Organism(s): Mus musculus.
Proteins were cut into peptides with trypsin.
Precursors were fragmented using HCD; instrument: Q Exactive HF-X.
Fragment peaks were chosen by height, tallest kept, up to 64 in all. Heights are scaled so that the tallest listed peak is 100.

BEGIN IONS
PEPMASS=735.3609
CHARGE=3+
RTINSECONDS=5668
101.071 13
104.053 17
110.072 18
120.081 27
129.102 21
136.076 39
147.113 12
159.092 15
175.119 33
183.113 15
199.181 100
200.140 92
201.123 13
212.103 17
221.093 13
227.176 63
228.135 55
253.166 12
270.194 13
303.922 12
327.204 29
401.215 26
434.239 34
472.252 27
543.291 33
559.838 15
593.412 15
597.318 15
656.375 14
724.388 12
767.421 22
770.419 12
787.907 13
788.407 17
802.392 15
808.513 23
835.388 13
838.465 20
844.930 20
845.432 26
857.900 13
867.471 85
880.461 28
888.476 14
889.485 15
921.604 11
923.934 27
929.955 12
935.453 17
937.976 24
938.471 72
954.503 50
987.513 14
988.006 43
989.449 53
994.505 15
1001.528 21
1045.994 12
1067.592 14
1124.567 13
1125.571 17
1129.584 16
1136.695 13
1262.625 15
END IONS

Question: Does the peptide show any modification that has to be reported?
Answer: None.

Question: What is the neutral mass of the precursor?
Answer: Neutral mass = 3 × (m/z − 1.00728) = 2203.061 Da.

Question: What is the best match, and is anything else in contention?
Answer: ILMDQSYSHQYAGIFQFR
Confidence: 99%

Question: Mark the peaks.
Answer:
199.181,a(2)
227.176,b(2)
989.449,y(16) 2+
136.076,Imm-Y
175.119,y(1)
120.081,Imm-F
923.934,y(15) 2+
767.421,y(6)
1001.528,y(8)
838.465,y(7)
110.072,Imm-H
104.053,Imm-M
1129.584,y(9)
597.318,y(4)
802.392,y(13) 2+
101.071,Imm-Q
857.900,y(14)-NH3 2+
1045.994,y(17) 2+

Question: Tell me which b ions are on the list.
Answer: b2.